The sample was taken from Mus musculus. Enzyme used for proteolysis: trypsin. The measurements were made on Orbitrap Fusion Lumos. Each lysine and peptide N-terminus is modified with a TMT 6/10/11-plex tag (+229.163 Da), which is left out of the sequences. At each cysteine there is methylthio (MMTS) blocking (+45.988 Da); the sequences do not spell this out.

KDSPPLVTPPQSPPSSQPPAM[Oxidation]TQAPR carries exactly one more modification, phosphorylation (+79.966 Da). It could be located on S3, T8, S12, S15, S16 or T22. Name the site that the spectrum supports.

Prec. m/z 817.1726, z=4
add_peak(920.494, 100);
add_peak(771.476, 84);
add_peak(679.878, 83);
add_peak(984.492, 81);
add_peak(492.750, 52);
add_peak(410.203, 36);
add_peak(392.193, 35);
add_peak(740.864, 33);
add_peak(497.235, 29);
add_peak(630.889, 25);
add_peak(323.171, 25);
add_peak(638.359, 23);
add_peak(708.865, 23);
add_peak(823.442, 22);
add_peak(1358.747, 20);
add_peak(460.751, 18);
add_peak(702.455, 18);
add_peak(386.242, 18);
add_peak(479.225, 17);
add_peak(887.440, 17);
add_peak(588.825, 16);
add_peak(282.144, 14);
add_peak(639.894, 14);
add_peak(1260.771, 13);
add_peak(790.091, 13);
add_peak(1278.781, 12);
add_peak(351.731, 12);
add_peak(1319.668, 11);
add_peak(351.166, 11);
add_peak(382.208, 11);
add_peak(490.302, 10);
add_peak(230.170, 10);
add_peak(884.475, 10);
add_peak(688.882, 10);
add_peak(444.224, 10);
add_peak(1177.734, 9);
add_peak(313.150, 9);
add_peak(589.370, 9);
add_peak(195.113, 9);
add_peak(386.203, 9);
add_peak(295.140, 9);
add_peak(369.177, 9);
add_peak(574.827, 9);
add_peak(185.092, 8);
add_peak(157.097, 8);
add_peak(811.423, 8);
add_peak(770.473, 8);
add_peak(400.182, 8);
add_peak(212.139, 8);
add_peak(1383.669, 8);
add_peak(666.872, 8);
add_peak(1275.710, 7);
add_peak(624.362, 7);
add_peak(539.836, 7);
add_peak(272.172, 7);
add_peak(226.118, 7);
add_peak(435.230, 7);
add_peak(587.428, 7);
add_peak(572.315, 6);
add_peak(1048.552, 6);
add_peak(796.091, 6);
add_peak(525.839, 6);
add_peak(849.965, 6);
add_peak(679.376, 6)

The modification is on S3: KDS[Phospho]PPLVTPPQSPPSSQPPAM[Oxidation]TQAPR. S3 fits b6^2 at 588.825, b7^2 at 638.359 and b7 at 1275.710; the alternative, T8, fails to. The observation of b6^2 at 588.825, b7^2 at 638.359 and b8^2 at 688.882 is consistent with S3 and inconsistent with S12. S3 fits b6^2 at 588.825, b7^2 at 638.359 and y14^2 at 740.864; the alternative, S15, fails to.

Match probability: 99%
Identified fragments: 272.17 -> y2 +PR, 572.32 -> y5 +TQA, 887.44 -> y8 +PAM[Oxidation], 444.22 -> y8^2, 984.49 -> y9 +P, 492.75 -> y9^2, 1383.67 -> y13, 740.86 -> y14^2 +P, 587.43 -> b1 +K, 702.46 -> b2 +D, 351.73 -> b2^2, 435.23 -> b3^2 +S[Phospho], 588.83 -> b6^2 +PPL, 1275.71 -> b7 +V, 638.36 -> b7^2, 688.88 -> b8^2 +T, 849.97 -> b11^2 +PPQ, 823.44 -> y8-64, 920.49 -> y9-64, 460.75 -> y9-64^2, 1048.55 -> y10-64, 1319.67 -> y13-64, 708.87 -> y14-64^2, 771.48 -> b3-98, 386.24 -> b3-98^2, 539.84 -> b6-98^2, 1177.73 -> b7-98, 589.37 -> b7-98^2, 1278.78 -> b8-98, 1358.75 -> b8-18, 639.89 -> b8-98^2, 679.88 -> b8-18^2, 884.48 -> b12-18^2, 157.10 -> int SP-28, 185.09 -> int SP, 195.11 -> int PP, 226.12 -> int PQ, 282.14 -> int SPP, 295.14 -> int PQS-18, 313.15 -> int PQS, 323.17 -> int PPQ, 369.18 -> int SPPS, 400.18 -> int PSSQ, 410.20 -> int PPQS, 497.24 -> int PPSSQ, 230.17 -> cleaved tag